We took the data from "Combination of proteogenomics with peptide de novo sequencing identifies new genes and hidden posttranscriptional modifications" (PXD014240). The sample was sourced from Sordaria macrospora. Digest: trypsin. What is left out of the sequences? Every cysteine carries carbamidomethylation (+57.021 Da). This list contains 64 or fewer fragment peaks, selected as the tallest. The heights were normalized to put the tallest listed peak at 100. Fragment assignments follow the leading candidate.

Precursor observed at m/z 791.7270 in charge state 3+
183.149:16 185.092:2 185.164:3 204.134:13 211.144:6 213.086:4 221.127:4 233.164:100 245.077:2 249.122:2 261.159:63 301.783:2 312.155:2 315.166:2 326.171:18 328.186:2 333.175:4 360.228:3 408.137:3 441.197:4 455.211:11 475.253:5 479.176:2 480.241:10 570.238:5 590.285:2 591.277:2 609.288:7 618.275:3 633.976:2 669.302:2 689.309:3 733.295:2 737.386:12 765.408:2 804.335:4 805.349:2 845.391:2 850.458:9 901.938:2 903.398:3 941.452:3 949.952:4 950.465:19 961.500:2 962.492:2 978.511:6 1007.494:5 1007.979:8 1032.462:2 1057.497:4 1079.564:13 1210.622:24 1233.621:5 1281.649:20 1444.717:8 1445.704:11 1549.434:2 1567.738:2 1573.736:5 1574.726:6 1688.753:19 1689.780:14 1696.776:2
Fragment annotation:
| m/z | ion |
|---|---|
| 204.13 | y2 +GK |
| 333.18 | y3 +E |
| 480.24 | y4 +F |
| 609.29 | y5 +E |
| 737.39 | y6 +K |
| 850.46 | y7 +L |
| 978.51 | y8 +Q |
| 1079.56 | y9 +T |
| 1210.62 | y10 +M |
| 1281.65 | y11 +A |
| 1444.72 | y12 +Y |
| 1573.74 | y13 +E |
| 1688.75 | y14 +D |
| 949.95 | y16 2+ +PI |
| 1007.49 | y17 2+ +D |
| 261.16 | b2 +FL |
| 360.23 | b3 +V |
| 475.25 | b4 +D |
| 315.17 | y3-H2O |
| 591.28 | y5-H2O |
| 961.50 | y8-NH3 |
| 941.45 | y16-NH3 2+ |
| 233.16 | a2 |
| 183.15 | int. PI-CO |
| 185.09 | int. DP-CO |
| 211.14 | int. PI |
| 213.09 | int. DP |
| 245.08 | int. DE |
| 312.16 | int. VDP |
| 326.17 | int. DPI |
| 328.19 | int. LVD |
| 408.14 | int. DEY |
| 441.20 | int. DPID |
| 455.21 | int. PIDE |
| 479.18 | int. DEYA |
| 618.28 | int. PIDEY |
| 689.31 | int. PIDEYA |
Assignment: FLVDPIDEYAMTQLKEFEGK, high
Modified residues: none | Elemental formula: C109H165N23O34S | Monoisotopic mass: 2372.1610 Da | Error: -0.8 ppm | Intensity explained: 78% | Bonds covered: 16 of 19 | From protein: Histidine kinase/HSP90-like ATPase domain-containing protein (SMACR_04445, A0A8S8ZWW4) | Residues: 499-518 | Measured neutral mass: 2372.159 Da | Cleavage: one end was not made by the enzyme | Order taken from the database: F1-L2, P5-I6, G19-K20